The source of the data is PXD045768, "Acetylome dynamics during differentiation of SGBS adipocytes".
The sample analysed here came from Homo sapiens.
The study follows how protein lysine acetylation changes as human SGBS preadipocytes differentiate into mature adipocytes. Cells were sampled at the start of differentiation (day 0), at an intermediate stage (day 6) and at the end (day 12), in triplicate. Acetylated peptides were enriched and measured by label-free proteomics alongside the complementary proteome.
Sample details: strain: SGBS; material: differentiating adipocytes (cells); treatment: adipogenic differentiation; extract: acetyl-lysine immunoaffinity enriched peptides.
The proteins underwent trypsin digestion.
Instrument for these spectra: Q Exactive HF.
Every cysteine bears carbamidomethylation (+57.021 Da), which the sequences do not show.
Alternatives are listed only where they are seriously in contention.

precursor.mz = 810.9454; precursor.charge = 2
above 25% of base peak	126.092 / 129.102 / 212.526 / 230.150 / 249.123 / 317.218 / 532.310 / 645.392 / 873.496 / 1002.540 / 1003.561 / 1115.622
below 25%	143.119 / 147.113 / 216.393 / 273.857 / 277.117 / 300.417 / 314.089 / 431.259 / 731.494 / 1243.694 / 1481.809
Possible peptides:
  EFTKLEEVLTNK(ac)K (confidence 99%)
Modifications: acetylation on K12
Bonds covered: 9 of 12
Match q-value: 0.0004
From protein: Glutathione S-transferase omega-1 (GSTO1, P78417)
Position in protein: 149-161
Species: Homo sapiens
Order not shown by the fragments: E1-F2, T3-K4, E7-V8
Assigned peaks:
ion	m/z
y1	147.11
y2	317.22
y3	431.26
y4	532.31
y5	645.39
y7	873.50
y8	1002.54
y9	1115.62
b2	277.12
y1-H2O	129.10
a2	249.12
K(ac)-NH3 immonium	126.09